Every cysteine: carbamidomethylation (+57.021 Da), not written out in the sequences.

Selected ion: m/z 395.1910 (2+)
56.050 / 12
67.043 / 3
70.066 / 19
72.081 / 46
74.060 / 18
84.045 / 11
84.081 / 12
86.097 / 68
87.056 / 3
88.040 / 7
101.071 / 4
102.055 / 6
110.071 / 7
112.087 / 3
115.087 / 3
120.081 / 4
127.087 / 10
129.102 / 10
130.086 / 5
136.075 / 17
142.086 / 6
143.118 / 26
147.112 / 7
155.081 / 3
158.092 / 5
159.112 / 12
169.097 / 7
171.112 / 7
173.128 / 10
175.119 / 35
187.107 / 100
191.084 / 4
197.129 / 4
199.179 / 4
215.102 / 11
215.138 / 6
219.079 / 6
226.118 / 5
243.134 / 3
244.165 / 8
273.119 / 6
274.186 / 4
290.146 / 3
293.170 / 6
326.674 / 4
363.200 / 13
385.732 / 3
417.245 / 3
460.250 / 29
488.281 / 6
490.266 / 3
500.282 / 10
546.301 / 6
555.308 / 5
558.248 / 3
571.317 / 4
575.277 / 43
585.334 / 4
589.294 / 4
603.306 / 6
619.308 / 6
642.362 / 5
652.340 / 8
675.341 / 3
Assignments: 175.119 is y1 +R, 290.146 is y2 +D, 460.250 is y4 +GL, 575.277 is y5 +D, 215.102 is b2 +DV, 158.092 is y1-NH3, 273.119 is y2-NH3, 558.248 is y5-NH3, 88.040 is a1, 187.107 is a2, 143.118 is internal GL-CO, 171.112 is internal GL, 72.081 is imm. V, 86.097 is imm. L/I, 112.087 is imm. R-NH3
Sequence: DVDGLDR
Match confidence: very likely
Modified residues: none
Molecular formula: C31H52N10O14
Monoisotopic mass: 788.3664 Da
Share of listed intensity explained: 54%
Cleavages seen: 4 of 6
Protein match: Catenin alpha-1 (Ctnna1, P26231)
Taxon: Mus musculus
Observed mass: 788.367 Da
Order not shown by the fragments: D1-V2, G4-L5

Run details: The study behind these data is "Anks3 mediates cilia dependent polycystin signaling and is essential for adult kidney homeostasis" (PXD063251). Derived from Mus musculus. The sample: strain: Pkd1 flox/flox; Pax8rtTA; TetOCre; material: primary kidney cell culture; extract: anti-Anks3 immunoprecipitate, 75 kDa gel band. The proteins underwent trypsin digestion. The experiment used Q Exactive Plus as its mass spectrometer.